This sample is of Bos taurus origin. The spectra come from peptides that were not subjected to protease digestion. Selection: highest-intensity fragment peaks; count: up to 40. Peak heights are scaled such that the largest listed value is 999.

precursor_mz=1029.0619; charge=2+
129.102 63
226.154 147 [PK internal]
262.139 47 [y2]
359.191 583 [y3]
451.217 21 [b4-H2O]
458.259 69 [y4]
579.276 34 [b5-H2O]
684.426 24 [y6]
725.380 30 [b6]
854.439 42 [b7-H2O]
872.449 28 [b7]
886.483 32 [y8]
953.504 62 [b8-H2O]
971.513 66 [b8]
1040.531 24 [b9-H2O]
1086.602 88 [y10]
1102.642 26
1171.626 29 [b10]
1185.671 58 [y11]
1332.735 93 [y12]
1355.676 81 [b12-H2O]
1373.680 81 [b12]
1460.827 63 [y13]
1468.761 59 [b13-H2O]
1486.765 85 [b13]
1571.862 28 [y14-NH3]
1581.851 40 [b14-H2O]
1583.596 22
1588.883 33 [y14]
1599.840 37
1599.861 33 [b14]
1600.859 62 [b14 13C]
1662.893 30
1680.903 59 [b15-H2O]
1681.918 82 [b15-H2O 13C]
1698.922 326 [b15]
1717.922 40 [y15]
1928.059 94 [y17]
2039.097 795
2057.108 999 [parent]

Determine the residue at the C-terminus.
Aspartate (D)

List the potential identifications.
EPIEQKFVSISDLLVPKD, very strong, 99%